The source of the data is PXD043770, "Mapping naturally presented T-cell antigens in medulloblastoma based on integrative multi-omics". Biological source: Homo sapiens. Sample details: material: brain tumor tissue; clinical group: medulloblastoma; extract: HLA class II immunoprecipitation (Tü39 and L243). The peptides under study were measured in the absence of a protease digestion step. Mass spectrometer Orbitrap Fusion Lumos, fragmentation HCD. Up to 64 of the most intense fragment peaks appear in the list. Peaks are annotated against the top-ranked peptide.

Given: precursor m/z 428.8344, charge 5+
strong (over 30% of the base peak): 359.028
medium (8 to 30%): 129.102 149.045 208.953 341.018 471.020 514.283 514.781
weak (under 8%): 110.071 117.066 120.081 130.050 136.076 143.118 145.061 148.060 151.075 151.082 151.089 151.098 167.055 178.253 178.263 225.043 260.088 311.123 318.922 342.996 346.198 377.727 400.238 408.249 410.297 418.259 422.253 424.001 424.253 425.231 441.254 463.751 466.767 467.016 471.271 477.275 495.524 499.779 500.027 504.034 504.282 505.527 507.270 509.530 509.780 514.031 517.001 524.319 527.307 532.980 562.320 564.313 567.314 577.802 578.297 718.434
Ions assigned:
mz,ion
110.071,imm H
117.066,a2
120.081,imm F
130.050,y1-H2O
136.076,imm Y
145.061,b2
148.060,y1
260.088,b3
311.123,y2
425.231,precursor-H2O^5
507.270,b9++
514.781,y8++
564.313,y9++
567.314,y4
Best match: SGDHRGKFKVASFRKKYE
Conf.: 0.90
Chemical formula: C96H150N30O26; Calculated monoisotopic mass: 2139.1338 Da; Explained intensity: 15%; Backbone bonds with an ion: 7 of 17; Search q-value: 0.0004; Protein's organism: Homo sapiens; Neutral mass: 2139.136 Da